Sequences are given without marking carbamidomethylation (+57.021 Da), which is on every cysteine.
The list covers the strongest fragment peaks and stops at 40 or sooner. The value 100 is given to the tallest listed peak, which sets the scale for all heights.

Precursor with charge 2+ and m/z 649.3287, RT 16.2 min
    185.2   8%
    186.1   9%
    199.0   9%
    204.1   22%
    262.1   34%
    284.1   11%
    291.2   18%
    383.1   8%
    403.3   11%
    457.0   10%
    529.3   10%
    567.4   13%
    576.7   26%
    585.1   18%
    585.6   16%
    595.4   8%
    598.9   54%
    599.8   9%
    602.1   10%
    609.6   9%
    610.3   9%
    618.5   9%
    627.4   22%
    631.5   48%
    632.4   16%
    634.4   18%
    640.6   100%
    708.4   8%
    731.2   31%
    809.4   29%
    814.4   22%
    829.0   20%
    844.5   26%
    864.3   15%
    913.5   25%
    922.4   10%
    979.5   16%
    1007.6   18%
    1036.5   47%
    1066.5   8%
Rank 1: TPGEVNTSLHSR [almost certain]
Molecular formula: C53H88N18O20 | Monoisotopic mass: 1296.6422 Da | Error: +0.5 ppm | Bond coverage: 5 of 11 | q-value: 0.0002 | Observed mass: 1296.643 Da | Order not shown by the fragments: G3-E4, N6-H10, S11-R12
Marked peaks:
    185.2   8% [unknown]
    186.1   9% [unknown]
    199.0   9% [b2]
    204.1   22% [unknown]
    262.1   34% [y2]
    284.1   11% [unknown]
    291.2   18% [unknown]
    383.1   8% [unknown]
    403.3   11% [unknown]
    457.0   10% [unknown]
    529.3   10% [unknown]
    567.4   13% [unknown]
    576.7   26% [unknown]
    585.1   18% [unknown]
    585.6   16% [unknown]
    595.4   8% [unknown]
    598.9   54% [y11^2]
    599.8   9% [unknown]
    602.1   10% [unknown]
    609.6   9% [unknown]
    610.3   9% [unknown]
    618.5   9% [unknown]
    627.4   22% [unknown]
    631.5   48% [unknown]
    632.4   16% [unknown]
    634.4   18% [unknown]
    640.6   100% [p-H2O^2]
    708.4   8% [unknown]
    731.2   31% [unknown]
    809.4   29% [unknown]
    814.4   22% [y7]
    829.0   20% [unknown]
    844.5   26% [unknown]
    864.3   15% [unknown]
    913.5   25% [y8]
    922.4   10% [unknown]
    979.5   16% [unknown]
    1007.6   18% [unknown]
    1036.5   47% [b10]
    1066.5   8% [unknown]

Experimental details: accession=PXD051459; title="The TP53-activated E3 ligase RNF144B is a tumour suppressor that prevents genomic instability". The sample was prepared from Mus musculus. Protein cleavage by trypsin. Peptides were fragmented with HCD and the spectra were recorded on Orbitrap Eclipse. The fragment scans are low resolution (about ±0.5 m/z).